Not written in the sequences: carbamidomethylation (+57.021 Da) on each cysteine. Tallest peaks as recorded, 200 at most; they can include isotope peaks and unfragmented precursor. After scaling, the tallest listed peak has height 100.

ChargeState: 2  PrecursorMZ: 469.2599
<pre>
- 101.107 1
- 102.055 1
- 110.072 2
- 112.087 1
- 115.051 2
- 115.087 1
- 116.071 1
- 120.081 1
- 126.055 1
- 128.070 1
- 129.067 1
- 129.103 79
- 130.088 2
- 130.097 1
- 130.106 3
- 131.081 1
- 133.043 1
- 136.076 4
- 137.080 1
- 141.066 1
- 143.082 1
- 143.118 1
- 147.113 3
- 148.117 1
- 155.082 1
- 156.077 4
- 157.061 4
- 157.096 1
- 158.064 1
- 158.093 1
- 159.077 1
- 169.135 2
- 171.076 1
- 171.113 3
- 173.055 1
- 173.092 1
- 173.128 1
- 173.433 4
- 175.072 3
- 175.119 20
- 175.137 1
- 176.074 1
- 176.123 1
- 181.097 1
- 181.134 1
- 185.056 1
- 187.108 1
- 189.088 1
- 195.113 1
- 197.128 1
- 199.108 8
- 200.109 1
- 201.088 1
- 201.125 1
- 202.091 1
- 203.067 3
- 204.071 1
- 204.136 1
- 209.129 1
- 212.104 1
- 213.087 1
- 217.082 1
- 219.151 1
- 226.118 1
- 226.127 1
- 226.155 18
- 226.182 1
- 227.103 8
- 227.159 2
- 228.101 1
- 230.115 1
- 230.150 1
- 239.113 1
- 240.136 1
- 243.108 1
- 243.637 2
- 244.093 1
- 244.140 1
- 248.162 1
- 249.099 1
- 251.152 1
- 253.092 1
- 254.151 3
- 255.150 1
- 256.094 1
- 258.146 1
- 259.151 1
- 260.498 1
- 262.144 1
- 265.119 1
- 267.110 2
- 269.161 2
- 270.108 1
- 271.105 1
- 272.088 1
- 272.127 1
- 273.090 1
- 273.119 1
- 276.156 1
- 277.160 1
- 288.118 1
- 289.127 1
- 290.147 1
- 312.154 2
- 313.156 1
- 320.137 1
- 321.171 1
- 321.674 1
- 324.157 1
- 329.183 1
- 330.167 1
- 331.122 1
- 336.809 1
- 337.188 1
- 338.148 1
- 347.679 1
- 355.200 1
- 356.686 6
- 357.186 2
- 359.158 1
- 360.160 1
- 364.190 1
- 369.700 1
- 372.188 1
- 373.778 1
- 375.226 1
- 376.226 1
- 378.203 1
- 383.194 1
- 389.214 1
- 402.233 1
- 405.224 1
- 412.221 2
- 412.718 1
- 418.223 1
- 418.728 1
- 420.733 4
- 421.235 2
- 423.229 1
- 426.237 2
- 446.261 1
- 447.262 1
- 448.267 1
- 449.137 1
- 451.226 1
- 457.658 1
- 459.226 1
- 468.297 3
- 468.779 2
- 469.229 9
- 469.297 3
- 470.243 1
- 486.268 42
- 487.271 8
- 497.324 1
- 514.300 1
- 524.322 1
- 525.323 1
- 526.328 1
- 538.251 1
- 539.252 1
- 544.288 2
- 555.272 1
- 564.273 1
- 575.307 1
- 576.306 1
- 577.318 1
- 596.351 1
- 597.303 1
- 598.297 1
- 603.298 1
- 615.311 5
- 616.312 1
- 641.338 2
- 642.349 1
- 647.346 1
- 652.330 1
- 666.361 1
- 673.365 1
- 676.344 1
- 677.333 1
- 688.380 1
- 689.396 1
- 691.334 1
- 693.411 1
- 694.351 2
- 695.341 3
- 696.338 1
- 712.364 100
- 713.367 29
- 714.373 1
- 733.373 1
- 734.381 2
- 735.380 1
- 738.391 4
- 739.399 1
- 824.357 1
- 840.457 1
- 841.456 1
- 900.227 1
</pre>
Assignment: PKPEPVDR
ID confidence: high, 99%
Modified residues: none | Formula: C41H68N12O13 | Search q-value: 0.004 | Measured neutral mass: 936.505 Da | Residues the ladder does not order: none
Identified fragments: 175.119 [y1+], 290.147 [y2+], 389.214 [y3+], 486.268 [y4+], 243.637 [y4++], 615.311 [y5+], 712.364 [y6+], 356.686 [y6++], 840.457 [y7+], 420.733 [y7++], 226.155 [b2+], 158.093 [y1-NH3+], 273.119 [y2-NH3+], 372.188 [y3-NH3+], 597.303 [y5-H2O+], 694.351 [y6-H2O+], 695.341 [y6-NH3+], 347.679 [y6-H2O++], 412.221 [y7-NH3++], 209.129 [b2-NH3+], 169.135 [internal PV-CO], 197.128 [internal PV], 199.108 [internal PE-CO], 227.103 [internal PE], 312.154 [internal PVD], 324.157 [internal PEP], 337.188 [internal KPE-H2O], 355.200 [internal KPE], 538.251 [internal PEPVD], 101.107 [immonium K], 102.055 [immonium E], 112.087 [immonium R-NH3], 176.123 [y1+ M+1], 200.109 [internal PE-CO M+1], 227.159 [b2+ M+1], 244.140 [y4++ M+1], 313.156 [internal PVD M+1], 357.186 [y6++ M+1], 421.235 [y7++ M+1], 487.271 [y4+ M+1], 539.252 [internal PEPVD M+1], 616.312 [y5+ M+1], 696.338 [y6-NH3+ M+1], 713.367 [y6+ M+1], 714.373 [y6+ M+2], 841.456 [y7+ M+1]

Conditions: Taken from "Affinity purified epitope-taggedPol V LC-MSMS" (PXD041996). The sample originates from Arabidopsis thaliana. Sample details: strain: T87 cell line; material: cultured cells; genotype: stably expressing 3xFLAG-10xHis-NRPE1 and GFP; extract: anti-FLAG affinity purified Pol V complex; medium: JPL3 medium. The digestion used trypsin. Mass spectrometer Q Exactive, fragmentation HCD.